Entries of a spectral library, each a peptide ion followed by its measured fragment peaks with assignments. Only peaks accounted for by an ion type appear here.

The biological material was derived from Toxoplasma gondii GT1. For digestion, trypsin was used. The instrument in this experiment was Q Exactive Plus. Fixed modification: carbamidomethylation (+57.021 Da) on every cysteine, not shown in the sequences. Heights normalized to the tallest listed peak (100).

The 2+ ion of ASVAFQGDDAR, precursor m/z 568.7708
-----
84.0450 [2] "imm(Q-NH3)",
101.0712 [5] "imm(Q)",
120.0810 [29] "imm(F)",
131.0817 [8] "a_2",
141.0656 [6] "b_2-H2O",
143.1178 [7] "int VA-CO",
158.0918 [1] "y_1-NH3",
159.0765 [21] "b_2",
159.1127 [8] "int SV-CO",
169.0972 [1] "int SV-H2O",
171.1129 [11] "int VA",
175.1188 [15] "y_1",
186.0872 [2] "int QG",
187.1076 [7] "int SV",
191.1178 [14] "int AF-CO",
219.1128 [13] "int AF",
229.1294 [3] "y_2-NH3",
230.1489 [2] "a_3",
240.1339 [100] "b_3-H2O",
246.1558 [83] "y_2",
258.1445 [54] "b_3",
276.1345 [10] "int FQ",
301.1865 [8] "a_4",
311.1710 [5] "b_4-H2O",
318.1816 [1] "int VAF",
322.1433 [2] "y_6-H2O²⁺",
329.1820 [21] "b_4",
331.1465 [2] "y_6²⁺",
347.1709 [6] "int AFQ",
361.1828 [23] "y_3",
396.1681 [2] "y_7-NH3²⁺",
404.6822 [7] "y_7²⁺",
458.2390 [5] "b_5-H2O",
476.2092 [5] "y_4",
533.2308 [74] "y_5",
643.2769 [12] "y_6-H2O",
644.2659 [25] "y_6-NH3",
661.2900 [53] "y_6",
808.3572 [100] "y_7",
862.3687 [3] "y_8-NH3",
879.3947 [80] "y_8",
978.4540 [6] "y_9"
-----
Posterior probability: 99%